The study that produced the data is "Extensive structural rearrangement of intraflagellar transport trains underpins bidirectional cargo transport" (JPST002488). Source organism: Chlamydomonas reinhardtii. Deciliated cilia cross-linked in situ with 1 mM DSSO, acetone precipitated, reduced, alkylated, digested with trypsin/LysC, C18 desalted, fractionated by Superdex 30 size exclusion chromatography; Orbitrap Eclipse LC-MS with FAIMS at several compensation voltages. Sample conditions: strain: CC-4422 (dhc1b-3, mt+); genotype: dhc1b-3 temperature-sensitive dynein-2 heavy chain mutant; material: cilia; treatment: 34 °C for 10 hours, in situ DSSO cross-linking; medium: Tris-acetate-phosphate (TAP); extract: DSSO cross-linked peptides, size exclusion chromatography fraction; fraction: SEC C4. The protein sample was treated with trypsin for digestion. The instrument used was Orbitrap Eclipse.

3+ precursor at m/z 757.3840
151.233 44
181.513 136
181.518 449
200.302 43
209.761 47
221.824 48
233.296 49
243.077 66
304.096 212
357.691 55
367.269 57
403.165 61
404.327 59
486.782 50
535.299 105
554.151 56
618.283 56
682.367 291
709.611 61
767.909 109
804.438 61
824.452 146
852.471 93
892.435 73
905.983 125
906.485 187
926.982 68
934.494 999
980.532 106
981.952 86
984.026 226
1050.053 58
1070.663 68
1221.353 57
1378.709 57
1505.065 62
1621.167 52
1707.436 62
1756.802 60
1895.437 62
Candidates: {"GDMVGYLRPETAQGIFVNFR": 0.99}
Modifications: none
Monoisotopic mass: 2269.1314 Da
Mass error: -0.5 ppm
Backbone bonds with an ion: 10 of 19
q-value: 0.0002
Protein match: Glycine--tRNA ligase (CHLRE_05g233800v5, A0A2K3DRT1)
Residues: 248-267
Organism: Chlamydomonas reinhardtii
Neutral mass: 2269.130 Da
Peak identities:
- 535.30: y4
- 682.37: y5
- 852.47: y7
- 980.53: y8
- 1378.71: y12
- 767.91: y13 2+
- 824.45: y14 2+
- 905.98: y15 2+
- 934.49: y16 2+
- 984.03: y17 2+
- 304.10: b3
- 403.17: b4
- 892.44: b8
- 906.49: y15 2+ M+1